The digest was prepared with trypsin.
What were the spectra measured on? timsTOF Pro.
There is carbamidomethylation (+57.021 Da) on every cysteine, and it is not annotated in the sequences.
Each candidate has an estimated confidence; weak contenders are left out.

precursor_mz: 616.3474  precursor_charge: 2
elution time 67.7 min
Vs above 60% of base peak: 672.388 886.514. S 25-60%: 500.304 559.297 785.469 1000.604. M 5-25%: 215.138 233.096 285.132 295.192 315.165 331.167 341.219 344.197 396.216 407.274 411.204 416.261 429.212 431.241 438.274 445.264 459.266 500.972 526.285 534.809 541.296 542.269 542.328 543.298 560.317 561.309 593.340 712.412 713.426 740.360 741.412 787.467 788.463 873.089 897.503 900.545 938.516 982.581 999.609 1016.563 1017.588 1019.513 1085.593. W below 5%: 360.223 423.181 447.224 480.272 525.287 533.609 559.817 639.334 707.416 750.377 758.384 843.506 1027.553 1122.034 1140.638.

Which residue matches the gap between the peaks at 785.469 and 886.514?
Delta = 101.045; match: threonine (T) (residue mass 101.048).

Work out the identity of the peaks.
y3 +HFK at 431.241, y4 +Q at 559.297, y5 +I at 672.388, y6 +L at 785.469, y7 +T at 886.514, y8 +L at 999.609, y8²⁺ at 500.304, b2 +TM at 233.096, b4 +LT at 447.224, b5 +L at 560.317, b8 +IQH at 938.516, b9 +F at 1085.593, b9²⁺ at 543.298, y4-NH3 at 542.269, y8-NH3 at 982.581, b4-H2O at 429.212, LT internal at 215.138, MLTL internal at 459.266

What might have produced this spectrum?
TMLTLIQHFK, 99%